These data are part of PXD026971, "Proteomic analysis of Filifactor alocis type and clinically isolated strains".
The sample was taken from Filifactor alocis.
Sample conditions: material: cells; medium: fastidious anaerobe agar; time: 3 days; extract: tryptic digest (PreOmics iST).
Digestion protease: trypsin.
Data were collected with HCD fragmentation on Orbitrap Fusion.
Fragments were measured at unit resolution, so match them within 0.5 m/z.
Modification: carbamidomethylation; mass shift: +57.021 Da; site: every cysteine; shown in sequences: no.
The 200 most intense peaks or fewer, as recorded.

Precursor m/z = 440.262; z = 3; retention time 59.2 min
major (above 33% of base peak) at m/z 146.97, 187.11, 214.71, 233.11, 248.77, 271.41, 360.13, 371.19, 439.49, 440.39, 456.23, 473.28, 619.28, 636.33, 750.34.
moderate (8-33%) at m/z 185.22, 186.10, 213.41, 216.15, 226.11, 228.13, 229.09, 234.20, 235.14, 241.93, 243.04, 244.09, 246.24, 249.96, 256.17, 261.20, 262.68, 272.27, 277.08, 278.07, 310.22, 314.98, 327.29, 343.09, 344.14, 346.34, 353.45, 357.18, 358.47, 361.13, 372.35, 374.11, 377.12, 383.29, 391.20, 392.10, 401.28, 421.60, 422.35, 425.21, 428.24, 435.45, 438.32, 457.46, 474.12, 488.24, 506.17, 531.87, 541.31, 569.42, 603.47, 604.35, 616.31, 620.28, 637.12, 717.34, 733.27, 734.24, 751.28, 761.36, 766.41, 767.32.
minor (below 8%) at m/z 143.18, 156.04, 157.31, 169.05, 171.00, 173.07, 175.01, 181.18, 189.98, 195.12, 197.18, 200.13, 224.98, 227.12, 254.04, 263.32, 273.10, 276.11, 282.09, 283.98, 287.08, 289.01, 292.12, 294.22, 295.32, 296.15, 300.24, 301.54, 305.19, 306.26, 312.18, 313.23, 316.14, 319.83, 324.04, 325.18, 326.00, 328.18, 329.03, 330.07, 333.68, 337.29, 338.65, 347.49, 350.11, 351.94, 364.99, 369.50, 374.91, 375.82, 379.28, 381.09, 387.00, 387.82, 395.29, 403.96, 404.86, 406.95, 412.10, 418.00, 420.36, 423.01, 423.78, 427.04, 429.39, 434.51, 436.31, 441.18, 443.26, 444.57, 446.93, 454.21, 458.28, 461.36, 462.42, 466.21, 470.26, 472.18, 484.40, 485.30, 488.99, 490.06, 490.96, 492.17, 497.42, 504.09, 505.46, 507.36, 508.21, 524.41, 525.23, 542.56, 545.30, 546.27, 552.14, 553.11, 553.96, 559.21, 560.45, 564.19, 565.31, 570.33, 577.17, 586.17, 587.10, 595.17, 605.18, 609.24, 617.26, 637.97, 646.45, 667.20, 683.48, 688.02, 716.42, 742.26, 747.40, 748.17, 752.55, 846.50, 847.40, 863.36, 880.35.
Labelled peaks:
- 146.97: y1
- 228.13: y2-H2O
- 246.24: y2
- 357.18: b3
- 360.13: y3
- 361.13: y3 isotope
- 428.24: a4
- 456.23: b4
- 473.28: y4
- 474.12: y4 isotope
- 569.42: b5
- 570.33: b5 isotope
- 603.47: y10 2+
- 636.33: y5
- 750.34: y6
- 751.28: y6 isotope
Best candidate: IKDVINYLNVK (prob. 0.99)
Chemical formula: C61H103N15O17; Monoisotopic mass: 1317.7656 Da; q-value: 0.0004; Taxon: Filifactor alocis; Order not fixed by the main ion series: K2-D3